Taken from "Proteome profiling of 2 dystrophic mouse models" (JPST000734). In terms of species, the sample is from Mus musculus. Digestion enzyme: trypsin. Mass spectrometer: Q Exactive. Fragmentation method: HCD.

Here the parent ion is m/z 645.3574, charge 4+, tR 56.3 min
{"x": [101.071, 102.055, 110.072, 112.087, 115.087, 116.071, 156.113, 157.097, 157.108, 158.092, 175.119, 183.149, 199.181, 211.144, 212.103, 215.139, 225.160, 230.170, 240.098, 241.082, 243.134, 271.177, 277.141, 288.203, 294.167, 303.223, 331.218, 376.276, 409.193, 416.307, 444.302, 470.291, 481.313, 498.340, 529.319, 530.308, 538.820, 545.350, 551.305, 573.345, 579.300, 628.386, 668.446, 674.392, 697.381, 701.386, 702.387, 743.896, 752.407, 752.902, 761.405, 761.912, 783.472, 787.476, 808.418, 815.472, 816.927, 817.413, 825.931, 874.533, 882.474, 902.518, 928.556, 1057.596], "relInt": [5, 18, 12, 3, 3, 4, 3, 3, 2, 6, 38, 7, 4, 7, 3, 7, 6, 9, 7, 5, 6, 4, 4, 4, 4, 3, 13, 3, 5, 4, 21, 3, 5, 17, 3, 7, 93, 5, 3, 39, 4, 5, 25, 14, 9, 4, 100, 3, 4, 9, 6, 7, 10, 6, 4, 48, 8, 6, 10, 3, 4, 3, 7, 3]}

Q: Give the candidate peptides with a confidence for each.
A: [TMT6plex]-TIEELLEQTTDHRDGLPLLR [confident]

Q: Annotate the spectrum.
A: 175.119 [y1] | 288.203 [y2] | 498.340 [y4] | 668.446 [y6] | 783.472 [y7] | 470.291 [y8²⁺] | 538.820 [y9²⁺] | 697.381 [y12²⁺] | 761.405 [y13²⁺] | 825.931 [y14²⁺] | 882.474 [y15²⁺] | 331.218 [b1] | 444.302 [b2] | 573.345 [b3] | 702.387 [b4] | 815.472 [b5] | 928.556 [b6] | 1057.596 [b7] | 157.108 [y1-H2O] | 158.092 [y1-NH3] | 271.177 [y2-NH3] | 481.313 [y4-NH3] | 530.308 [y9-NH3²⁺] | 752.407 [y13-H2O²⁺] | 752.902 [y13-NH3²⁺] | 816.927 [y14-H2O²⁺] | 817.413 [y14-NH3²⁺] | 303.223 [a1] | 416.307 [a2] | 545.350 [a3] | 674.392 [a4] | 787.476 [a5] | 183.149 [internal LP-CO] | 211.144 [internal LP] | 215.139 [internal IE-CO] | 243.134 [internal IE] | 294.167 [internal HR] | 409.193 [internal DHR] | 101.071 [imm. Q] | 102.055 [imm. E] | 110.072 [imm. H] | 112.087 [imm. R-NH3] | 230.170 [intact tag] | 761.912 [y13²⁺ iso1]